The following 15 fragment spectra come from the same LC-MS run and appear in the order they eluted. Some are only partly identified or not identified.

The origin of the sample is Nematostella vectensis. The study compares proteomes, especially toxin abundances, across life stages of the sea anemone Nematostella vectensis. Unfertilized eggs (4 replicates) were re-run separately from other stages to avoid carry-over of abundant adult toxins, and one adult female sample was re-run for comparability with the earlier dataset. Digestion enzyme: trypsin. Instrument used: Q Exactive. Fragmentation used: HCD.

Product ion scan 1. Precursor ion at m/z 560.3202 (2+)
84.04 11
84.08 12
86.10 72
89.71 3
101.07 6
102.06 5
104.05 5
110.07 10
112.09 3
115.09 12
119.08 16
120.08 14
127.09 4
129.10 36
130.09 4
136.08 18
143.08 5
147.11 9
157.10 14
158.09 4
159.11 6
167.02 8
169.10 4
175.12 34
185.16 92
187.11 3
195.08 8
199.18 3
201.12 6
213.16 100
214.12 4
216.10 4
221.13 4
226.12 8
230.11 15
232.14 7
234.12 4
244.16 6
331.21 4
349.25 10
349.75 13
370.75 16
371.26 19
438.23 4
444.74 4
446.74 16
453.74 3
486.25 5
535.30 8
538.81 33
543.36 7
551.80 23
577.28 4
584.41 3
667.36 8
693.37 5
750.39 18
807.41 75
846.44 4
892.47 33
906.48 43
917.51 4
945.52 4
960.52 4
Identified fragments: 175.12 (y1) | 232.14 (y2) | 331.21 (y3) | 535.30 (y5) | 693.37 (y7) | 750.39 (y8) | 807.41 (y9) | 906.48 (y10) | 453.74 (y10^2) | 213.16 (b2) | 158.09 (y1-NH3) | 444.74 (y10-H2O^2) | 185.16 (a2) | 129.10 (int(VG-CO)) | 157.10 (int(VG)) | 214.12 (int(VGG)) | 216.10 (int(GGT)) | 86.10 (Imm-L/I) | 112.09 (Imm-R-NH3) | 120.08 (Imm-F)
ID: VLVGGGTGFVGR at M+1 (confident, 99%)

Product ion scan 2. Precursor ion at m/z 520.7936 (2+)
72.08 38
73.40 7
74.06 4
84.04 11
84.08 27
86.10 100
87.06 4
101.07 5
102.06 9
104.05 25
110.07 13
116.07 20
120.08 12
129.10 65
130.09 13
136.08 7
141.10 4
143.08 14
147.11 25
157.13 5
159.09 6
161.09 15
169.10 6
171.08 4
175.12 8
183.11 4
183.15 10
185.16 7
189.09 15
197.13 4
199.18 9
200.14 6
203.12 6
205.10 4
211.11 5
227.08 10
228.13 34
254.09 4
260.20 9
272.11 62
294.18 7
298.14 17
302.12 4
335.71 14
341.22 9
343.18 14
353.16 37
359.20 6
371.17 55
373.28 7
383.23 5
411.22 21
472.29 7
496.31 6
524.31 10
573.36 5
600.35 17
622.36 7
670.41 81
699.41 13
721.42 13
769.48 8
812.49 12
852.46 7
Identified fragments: 147.11 (y1) | 260.20 (y2) | 373.28 (y3) | 573.36 (y5) | 670.41 (y6) | 335.71 (y6^2) | 769.48 (y7) | 272.11 (b2) | 371.17 (b3) | 129.10 (y1-H2O) | 130.09 (y1-NH3) | 254.09 (b2-H2O) | 353.16 (b3-H2O) | 343.18 (a3) | 141.10 (int(PA-CO)) | 169.10 (int(PA)) | 197.13 (int(VP)) | 298.14 (int(PAE)) | 411.22 (int(PAEL)) | 524.31 (int(PAELL)) | 72.08 (Imm-V) | 84.04 (Imm-E-H2O) | 84.08 (Imm-K-NH3) | 86.10 (Imm-L/I) | 102.06 (Imm-E)
ID: C[Pyro-carbamidomethyl]KVPAELLK (leaning, 75%); or none of these (doubtful, 25%)

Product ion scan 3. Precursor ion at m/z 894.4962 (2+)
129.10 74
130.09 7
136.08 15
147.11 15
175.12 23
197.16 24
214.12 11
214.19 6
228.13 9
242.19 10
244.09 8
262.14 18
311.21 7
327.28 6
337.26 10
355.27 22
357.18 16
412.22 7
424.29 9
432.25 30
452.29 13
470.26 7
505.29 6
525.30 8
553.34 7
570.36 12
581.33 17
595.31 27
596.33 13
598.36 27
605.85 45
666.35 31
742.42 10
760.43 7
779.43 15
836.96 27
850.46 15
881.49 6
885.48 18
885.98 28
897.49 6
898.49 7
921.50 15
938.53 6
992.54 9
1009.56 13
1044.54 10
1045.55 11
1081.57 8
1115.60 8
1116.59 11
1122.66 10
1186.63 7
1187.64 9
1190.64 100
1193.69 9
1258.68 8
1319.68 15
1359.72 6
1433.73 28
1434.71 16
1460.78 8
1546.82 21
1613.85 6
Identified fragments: 175.12 (y1) | 760.43 (y7) | 897.49 (y8) | 1044.54 (y9) | 1115.60 (y10) | 1186.63 (y11) | 214.12 (b3) | 742.42 (b9) | 898.49 (y8 13C) | 1045.55 (y9 13C) | 1116.59 (y10 13C) | 1187.64 (y11 13C)
ID: GGVLTTAAAFHGTSLINR at M+2 (leaning, 75%); or none of these (doubtful, 25%)

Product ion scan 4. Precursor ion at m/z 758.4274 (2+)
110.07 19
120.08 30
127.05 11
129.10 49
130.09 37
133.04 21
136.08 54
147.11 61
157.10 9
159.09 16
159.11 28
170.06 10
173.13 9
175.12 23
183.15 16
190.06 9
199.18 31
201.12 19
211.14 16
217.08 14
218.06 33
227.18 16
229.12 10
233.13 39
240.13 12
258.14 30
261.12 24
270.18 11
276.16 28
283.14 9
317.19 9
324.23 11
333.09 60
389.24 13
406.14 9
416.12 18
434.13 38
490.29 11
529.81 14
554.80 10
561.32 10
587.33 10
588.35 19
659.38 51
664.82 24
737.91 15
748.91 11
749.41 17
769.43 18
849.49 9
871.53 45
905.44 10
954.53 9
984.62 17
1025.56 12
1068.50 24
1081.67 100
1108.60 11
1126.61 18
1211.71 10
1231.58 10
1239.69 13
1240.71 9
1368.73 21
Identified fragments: 147.11 (y1) | 276.16 (y2) | 389.24 (y3) | 490.29 (y4) | 561.32 (y5) | 529.81 (y9^2) | 587.33 (y10^2) | 227.18 (b2) | 954.53 (b8) | 1025.56 (b9) | 1126.61 (b10) | 1239.69 (b11) | 1368.73 (b12) | 129.10 (y1-H2O) | 130.09 (y1-NH3) | 258.14 (y2-H2O) | 1108.60 (b10-H2O) | 554.80 (b10-H2O^2) | 199.18 (a2) | 749.41 (prec-NH3^2)
ID: ILDDDRIIATLEK at M+1 (confident, 99%)

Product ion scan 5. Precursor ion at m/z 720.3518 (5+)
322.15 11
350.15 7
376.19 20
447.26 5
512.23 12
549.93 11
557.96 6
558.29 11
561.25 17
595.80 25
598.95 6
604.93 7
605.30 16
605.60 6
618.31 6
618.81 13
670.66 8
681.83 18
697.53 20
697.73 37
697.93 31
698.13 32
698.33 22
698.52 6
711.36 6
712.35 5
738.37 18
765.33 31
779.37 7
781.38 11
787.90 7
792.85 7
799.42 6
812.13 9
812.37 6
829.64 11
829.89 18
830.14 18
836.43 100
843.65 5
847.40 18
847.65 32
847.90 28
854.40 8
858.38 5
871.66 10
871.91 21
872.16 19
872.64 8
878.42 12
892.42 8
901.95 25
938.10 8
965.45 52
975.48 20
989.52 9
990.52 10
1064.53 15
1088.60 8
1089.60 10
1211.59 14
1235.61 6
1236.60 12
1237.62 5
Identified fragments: 595.80 (y10^2) | 681.83 (y12^2) | 738.37 (y13^2) | 787.90 (y14^2) | 836.43 (y15^2) | 557.96 (y15^3) | 901.95 (y16^2) | 975.48 (y17^2) | 781.38 (y21^3) | 892.42 (y24^3) | 938.10 (y25^3) | 697.53 (y32^5) | 549.93 (b16^3) | 598.95 (b17^3) | 558.29 (y15^3 13C) | 697.73 (y32^5 13C) | 697.93 (y32^5 13C2) | 698.13 (y32^5 13C3)
ID: LPAAMSTLHDMSPGTHFMPVIGDTSMNPTEVRR at M+1 (fairly confident, 90%)

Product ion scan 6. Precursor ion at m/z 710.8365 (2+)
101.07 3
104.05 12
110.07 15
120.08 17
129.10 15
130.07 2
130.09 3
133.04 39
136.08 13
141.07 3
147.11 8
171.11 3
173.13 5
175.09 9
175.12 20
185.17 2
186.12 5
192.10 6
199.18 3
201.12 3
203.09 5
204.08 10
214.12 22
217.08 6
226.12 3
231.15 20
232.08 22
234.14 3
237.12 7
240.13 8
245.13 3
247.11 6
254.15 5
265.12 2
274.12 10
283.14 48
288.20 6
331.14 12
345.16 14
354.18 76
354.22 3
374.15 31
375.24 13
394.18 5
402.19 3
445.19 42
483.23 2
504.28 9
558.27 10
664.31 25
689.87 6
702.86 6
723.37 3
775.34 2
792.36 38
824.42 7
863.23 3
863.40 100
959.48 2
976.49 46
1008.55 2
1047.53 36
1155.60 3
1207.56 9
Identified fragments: 175.12 (y1) | 288.20 (y2) | 375.24 (y3) | 504.28 (y4) | 664.31 (y5) | 792.36 (y6) | 863.40 (y7) | 976.49 (y8) | 1047.53 (y9) | 1207.56 (y10) | 214.12 (b2) | 374.15 (b3) | 445.19 (b4) | 558.27 (b5) | 775.34 (y6-NH3) | 186.12 (a2) | 173.13 (int(SL-CO)) | 201.12 (int(SL)) | 204.08 (int(C[Carbamidomethyl]A-CO)) | 217.08 (int(ES)) | 232.08 (int(C[Carbamidomethyl]A)) | 274.12 (int(LC[Carbamidomethyl])) | 345.16 (int(LC[Carbamidomethyl]A)) | 101.07 (Imm-Q) | 133.04 (Imm-C(cam))
ID: [Carbamyl]-GLC[Carbamidomethyl]AIAQC[Carbamidomethyl]ESLR (fairly confident, 85%); or none of these (doubtful, 15%)

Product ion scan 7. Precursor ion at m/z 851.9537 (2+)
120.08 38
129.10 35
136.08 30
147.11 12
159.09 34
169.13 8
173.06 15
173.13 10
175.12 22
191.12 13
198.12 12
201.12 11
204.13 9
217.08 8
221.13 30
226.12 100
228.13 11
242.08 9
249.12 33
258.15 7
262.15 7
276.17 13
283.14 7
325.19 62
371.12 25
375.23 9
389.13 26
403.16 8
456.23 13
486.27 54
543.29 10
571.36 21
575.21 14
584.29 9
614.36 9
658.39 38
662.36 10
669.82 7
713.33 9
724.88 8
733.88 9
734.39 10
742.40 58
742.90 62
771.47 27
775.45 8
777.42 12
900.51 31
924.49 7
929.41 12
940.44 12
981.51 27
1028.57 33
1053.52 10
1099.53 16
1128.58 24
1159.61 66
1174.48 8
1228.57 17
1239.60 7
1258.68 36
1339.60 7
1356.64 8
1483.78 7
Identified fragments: 175.12 (y1) | 276.17 (y2) | 375.23 (y3) | 571.36 (y5) | 658.39 (y6) | 771.47 (y7) | 900.51 (y8) | 1028.57 (y9) | 1159.61 (y10) | 1258.68 (y11) | 1483.78 (y13) | 742.40 (y13^2) | 543.29 (b5) | 733.88 (y13-NH3^2) | 191.12 (a2) | 325.19 (int(PQV)) | 456.23 (int(PQVM)) | 584.29 (int(PQVMQ)) | 713.33 (int(PQVMQE)) | 120.08 (Imm-F) | 734.39 (y13-NH3^2 13C) | 742.90 (y13^2 13C)
ID: AFPQVMQEISPVVTR at M+1 (confident, 99%)

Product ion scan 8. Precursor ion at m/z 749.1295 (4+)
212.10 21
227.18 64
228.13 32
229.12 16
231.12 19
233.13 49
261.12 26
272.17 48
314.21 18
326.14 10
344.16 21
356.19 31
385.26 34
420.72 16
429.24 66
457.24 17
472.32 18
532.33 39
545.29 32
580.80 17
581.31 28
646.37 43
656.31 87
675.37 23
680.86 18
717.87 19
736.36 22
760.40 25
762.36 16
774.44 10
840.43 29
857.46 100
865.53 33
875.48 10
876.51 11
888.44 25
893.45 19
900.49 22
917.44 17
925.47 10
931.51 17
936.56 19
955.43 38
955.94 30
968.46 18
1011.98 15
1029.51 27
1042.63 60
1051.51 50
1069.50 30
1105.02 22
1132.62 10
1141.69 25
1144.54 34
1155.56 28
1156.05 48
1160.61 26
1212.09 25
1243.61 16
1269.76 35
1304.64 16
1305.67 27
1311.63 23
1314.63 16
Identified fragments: 272.17 (y2) | 385.26 (y3) | 532.33 (y4) | 646.37 (y5) | 760.40 (y6) | 857.46 (y7) | 429.24 (y7^2) | 1029.51 (y9) | 1144.54 (y10) | 1243.61 (y11) | 1314.63 (y12) | 1011.98 (y18^2) | 1105.02 (y20^2) | 1155.56 (y21^2) | 1212.09 (y22^2) | 227.18 (b2) | 314.21 (b3) | 1304.64 (b25^2) | 840.43 (y7-NH3) | 420.72 (y7-NH3^2) | 326.14 (int(PNN)) | 344.16 (int(SAGQ))
ID: LLSAGQLTDALSHYHAAVDGDPNNFLPR at M+1 (fairly confident, 90%); or LLSAGQ[Deamidated]LTDALSHYHAAVDGDPNNFLPR (doubtful, 5%)

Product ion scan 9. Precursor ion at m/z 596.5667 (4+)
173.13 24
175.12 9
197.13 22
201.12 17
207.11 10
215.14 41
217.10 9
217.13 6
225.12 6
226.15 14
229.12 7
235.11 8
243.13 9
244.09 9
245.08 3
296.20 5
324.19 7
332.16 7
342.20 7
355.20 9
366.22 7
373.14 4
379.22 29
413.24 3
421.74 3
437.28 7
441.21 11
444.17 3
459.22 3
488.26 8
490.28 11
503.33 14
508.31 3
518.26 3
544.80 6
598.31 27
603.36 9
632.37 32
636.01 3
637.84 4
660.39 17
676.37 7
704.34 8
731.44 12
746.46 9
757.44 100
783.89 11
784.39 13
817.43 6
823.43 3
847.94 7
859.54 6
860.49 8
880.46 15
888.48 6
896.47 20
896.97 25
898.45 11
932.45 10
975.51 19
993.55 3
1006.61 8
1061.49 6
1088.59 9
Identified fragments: 503.33 (y4) | 632.37 (y5) | 731.44 (y6) | 366.22 (y6^2) | 860.49 (y7) | 975.51 (y8) | 488.26 (y8^2) | 1088.59 (y9) | 544.80 (y9^2) | 637.84 (y10^2) | 783.89 (y12^2) | 847.94 (y13^2) | 896.47 (y14^2) | 243.13 (b2) | 421.74 (y7-H2O^2) | 225.12 (b2-H2O) | 459.22 (b4-H2O) | 215.14 (a2) | 355.20 (int(PKE)) | 518.26 (int(PKEY)) | 704.34 (int(PKEYW)) | 817.43 (int(PKEYWL)) | 784.39 (y12^2 13C) | 896.97 (y14^2 13C)
ID: ELFSIPKEYWLDEVESLRK at M+2 (confident, 99%)

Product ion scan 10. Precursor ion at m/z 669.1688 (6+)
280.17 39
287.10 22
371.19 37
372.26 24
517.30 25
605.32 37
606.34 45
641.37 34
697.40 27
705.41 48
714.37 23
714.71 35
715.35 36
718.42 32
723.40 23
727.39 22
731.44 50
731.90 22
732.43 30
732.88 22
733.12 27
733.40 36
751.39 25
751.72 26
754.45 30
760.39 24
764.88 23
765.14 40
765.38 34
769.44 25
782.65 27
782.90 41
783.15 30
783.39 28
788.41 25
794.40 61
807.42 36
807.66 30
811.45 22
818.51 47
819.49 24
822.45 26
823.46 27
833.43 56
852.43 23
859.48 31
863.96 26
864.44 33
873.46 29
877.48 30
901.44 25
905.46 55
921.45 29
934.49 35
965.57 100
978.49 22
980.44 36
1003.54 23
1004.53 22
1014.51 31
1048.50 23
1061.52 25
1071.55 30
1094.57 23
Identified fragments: 605.32 (y5) | 718.42 (y6) | 833.43 (y7) | 1003.54 (y9) | 731.90 (y13^2)
ID: FAGFC[Carbamidomethyl]TVVAEGAC[Carbamidomethyl]EAKDPLC[Carbamidomethyl]IHIFQLAGIDLGHHVR at M+1 (tentative, 60%); or none of these (tentative, 40%)

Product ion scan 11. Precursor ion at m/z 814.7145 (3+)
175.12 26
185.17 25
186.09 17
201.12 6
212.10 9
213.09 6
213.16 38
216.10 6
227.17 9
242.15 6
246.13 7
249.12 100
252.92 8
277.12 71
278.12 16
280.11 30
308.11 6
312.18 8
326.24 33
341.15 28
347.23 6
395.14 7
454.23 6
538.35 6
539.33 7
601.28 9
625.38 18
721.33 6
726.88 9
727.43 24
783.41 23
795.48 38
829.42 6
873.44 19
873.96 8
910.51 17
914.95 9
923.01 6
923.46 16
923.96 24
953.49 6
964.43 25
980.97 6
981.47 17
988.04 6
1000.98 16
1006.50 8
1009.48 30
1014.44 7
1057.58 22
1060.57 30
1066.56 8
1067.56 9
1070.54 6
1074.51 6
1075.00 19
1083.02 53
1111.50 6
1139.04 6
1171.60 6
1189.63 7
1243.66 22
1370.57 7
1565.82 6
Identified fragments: 175.12 (y1) | 312.18 (y2) | 538.35 (y4) | 625.38 (y5) | 795.48 (y7) | 910.51 (y8) | 1057.58 (y9) | 1243.66 (y10) | 829.42 (y13^2) | 923.46 (y15^2) | 980.97 (y16^2) | 1009.48 (y17^2) | 1083.02 (y18^2) | 277.12 (b2) | 914.95 (y15-NH3^2) | 1000.98 (y17-NH3^2) | 1074.51 (y18-NH3^2) | 249.12 (a2) | 201.12 (int(LS)) | 227.17 (int(LL)) | 981.47 (y16^2 13C)
ID: FEFGDTSYNHWFDGLSLLHR at M+1 (confident, 99%)

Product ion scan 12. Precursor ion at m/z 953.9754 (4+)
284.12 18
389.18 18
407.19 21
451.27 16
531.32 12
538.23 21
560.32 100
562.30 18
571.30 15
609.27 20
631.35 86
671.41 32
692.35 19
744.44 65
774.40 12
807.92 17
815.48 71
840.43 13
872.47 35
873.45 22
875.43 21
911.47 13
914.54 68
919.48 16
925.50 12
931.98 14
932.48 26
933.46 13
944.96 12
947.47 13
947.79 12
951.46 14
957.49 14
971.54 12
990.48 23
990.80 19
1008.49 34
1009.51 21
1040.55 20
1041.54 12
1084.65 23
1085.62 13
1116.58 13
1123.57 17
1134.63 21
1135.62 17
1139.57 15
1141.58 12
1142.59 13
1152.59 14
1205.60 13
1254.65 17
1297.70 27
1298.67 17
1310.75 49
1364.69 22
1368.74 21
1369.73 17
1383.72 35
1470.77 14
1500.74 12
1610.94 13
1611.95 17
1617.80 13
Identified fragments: 560.32 (y5) | 631.35 (y6) | 744.44 (y7) | 815.48 (y8) | 914.54 (y9) | 1084.65 (y11) | 1310.75 (y13) | 1470.77 (y14) | 951.46 (y18^2) | 451.27 (b4) | 1040.55 (b9) | 1141.58 (b10) | 571.30 (b10^2) | 1254.65 (b11) | 1383.72 (b12) | 692.35 (b12^2) | 1617.80 (b14) | 1123.57 (b10-H2O) | 562.30 (b10-H2O^2) | 284.12 (int(PEG)) | 1142.59 (b10 13C)
ID: VHLTPLSYETLEYASGFSSEQC[Carbamidomethyl]PEGIVAIAGNTLR at M+3 (fairly confident, 90%)

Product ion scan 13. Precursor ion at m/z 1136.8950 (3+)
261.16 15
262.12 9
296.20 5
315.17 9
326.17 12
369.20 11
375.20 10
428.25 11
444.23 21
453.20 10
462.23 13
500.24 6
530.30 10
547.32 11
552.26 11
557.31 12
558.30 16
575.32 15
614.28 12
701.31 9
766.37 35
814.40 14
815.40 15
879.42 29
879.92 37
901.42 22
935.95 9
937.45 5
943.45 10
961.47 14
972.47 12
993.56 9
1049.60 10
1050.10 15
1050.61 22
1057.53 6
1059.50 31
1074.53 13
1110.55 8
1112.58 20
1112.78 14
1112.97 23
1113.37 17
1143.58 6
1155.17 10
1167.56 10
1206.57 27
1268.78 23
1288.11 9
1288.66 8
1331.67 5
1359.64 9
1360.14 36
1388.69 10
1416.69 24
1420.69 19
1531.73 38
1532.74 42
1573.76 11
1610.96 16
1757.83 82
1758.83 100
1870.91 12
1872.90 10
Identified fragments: 369.20 (y3) | 500.24 (y4) | 614.28 (y5) | 814.40 (y7) | 901.42 (y8) | 972.47 (y9) | 1059.50 (y10) | 1206.57 (y11) | 1531.73 (y14) | 766.37 (y14^2) | 1757.83 (y16) | 879.42 (y16^2) | 1870.91 (y17) | 935.95 (y17^2) | 1360.14 (y25^2) | 1416.69 (y26^2) | 1573.76 (y29^2) | 261.16 (b2) | 375.20 (b3) | 462.23 (b4) | 575.32 (b5) | 444.23 (b4-H2O) | 557.31 (b5-H2O) | 558.30 (b5-NH3) | 1057.53 (b10-NH3) | 547.32 (a5) | 262.12 (int(FN)) | 315.17 (int(NSL)) | 326.17 (int(PEV)) | 428.25 (int(NSLL)) | 453.20 (int(PEPE)) | 552.26 (int(PEPEV)) | 815.40 (y7 13C) | 879.92 (y16^2 13C) | 1532.74 (y14 13C) | 1758.83 (y16 13C)
ID: IFNSLLGAQ[Deamidated]ESVEFLPEPEVFSASSLNMHGR at M+2 (fairly confident, 85%); or none of these (doubtful, 15%)

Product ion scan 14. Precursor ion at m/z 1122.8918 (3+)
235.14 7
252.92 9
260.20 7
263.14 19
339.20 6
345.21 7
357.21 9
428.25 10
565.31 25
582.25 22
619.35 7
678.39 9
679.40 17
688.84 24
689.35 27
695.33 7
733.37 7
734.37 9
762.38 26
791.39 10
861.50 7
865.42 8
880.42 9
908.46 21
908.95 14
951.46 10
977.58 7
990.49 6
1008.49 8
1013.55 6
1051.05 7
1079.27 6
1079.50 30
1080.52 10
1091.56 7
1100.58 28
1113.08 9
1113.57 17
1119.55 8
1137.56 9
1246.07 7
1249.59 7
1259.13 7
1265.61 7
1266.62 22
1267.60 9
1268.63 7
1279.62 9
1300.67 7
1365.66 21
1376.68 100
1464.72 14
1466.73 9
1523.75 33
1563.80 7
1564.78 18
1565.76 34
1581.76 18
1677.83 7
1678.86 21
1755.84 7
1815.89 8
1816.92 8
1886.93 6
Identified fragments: 582.25 (y4) | 695.33 (y5) | 880.42 (y7) | 951.46 (y8) | 1079.50 (y9) | 1279.62 (y11) | 1376.68 (y12) | 688.84 (y12^2) | 1523.75 (y13) | 762.38 (y13^2) | 263.14 (b2) | 733.37 (b6) | 1119.55 (b9) | 1266.62 (b10) | 1466.73 (b12) | 1581.76 (b13) | 791.39 (b13^2) | 1249.59 (b10-NH3) | 1464.72 (b25-H2O^2) | 235.14 (a2) | 1091.56 (a9) | 357.21 (int(DLK)) | 689.35 (y12^2 13C) | 734.37 (b6 13C)
ID: VYIEDLKEEFVTDFIFPSLQANAIYEDR at M+2 (confident, 99%)

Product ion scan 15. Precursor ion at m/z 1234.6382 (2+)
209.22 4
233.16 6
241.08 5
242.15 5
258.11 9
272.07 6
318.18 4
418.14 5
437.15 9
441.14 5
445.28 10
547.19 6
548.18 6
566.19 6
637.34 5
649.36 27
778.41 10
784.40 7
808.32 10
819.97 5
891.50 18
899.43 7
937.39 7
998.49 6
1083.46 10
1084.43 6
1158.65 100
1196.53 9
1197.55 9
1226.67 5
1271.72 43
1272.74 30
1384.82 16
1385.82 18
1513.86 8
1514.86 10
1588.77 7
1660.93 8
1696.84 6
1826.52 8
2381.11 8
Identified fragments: 445.28 (y4) | 649.36 (y6) | 778.41 (y7) | 891.50 (y8) | 1158.65 (y11) | 1384.82 (y13) | 1513.86 (y14) | 1660.93 (y15) | 1083.46 (b8) | 1196.53 (b9) | 233.16 (a2) | 242.15 (int(LQ)) | 258.11 (int(QE)) | 318.18 (int(GFL)) | 418.14 (int(QEC[Carbamidomethyl])) | 437.15 (int(C[Carbamidomethyl]EF)) | 566.19 (int(EC[Carbamidomethyl]EF)) | 1385.82 (y13 13C) | 1514.86 (y14 13C)
ID: FLQEC[Carbamidomethyl]EFEIIPAVLEGFLQGK at M+1 (fairly confident, 90%)